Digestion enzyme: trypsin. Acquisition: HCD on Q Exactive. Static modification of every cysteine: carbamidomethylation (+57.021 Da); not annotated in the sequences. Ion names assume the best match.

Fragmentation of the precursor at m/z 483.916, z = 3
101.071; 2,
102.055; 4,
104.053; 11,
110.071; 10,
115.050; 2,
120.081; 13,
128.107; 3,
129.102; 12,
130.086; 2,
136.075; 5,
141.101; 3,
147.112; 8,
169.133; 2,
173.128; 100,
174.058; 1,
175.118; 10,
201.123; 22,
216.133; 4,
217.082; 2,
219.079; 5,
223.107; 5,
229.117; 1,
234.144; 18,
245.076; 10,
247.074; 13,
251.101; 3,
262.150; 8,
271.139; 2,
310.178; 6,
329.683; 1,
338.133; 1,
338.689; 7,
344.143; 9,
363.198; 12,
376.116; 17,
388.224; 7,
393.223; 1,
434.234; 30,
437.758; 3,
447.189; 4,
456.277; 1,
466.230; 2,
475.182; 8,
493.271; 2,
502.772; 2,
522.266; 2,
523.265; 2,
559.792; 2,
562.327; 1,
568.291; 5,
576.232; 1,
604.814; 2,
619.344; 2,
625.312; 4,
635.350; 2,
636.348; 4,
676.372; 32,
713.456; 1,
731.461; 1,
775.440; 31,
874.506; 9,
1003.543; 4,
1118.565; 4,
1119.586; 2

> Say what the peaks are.
102.06 is immonium E; 104.05 is immonium M; 173.13 is a2; 175.12 is y1; 201.12 is b2; 217.08 is int(DE-CO); 219.08 is int(MD-CO); 229.12 is int(EV); 245.08 is int(DE); 247.07 is int(MD); 262.15 is y2; 329.68 is y5-H2O²⁺; 338.69 is y5²⁺; 344.14 is int(DEV); 363.20 is y3; 376.12 is int(MDE); 388.22 is y6²⁺; 434.23 is y4; 437.76 is y7²⁺; 447.19 is b4; 475.18 is int(MDEV); 493.27 is y8-H2O²⁺; 559.79 is y9²⁺; 576.23 is b5; 625.31 is y10²⁺; 676.37 is y5; 775.44 is y6; 874.51 is y7; 1003.54 is y8

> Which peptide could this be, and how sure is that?
  SLMDEVVK[+114.0429]ATSR (confidence 99%)

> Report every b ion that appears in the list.
b2, b4 and b5.

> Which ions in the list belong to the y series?
y1, y2, y3, y4, y5, y6, y7, y8, y9 and y10.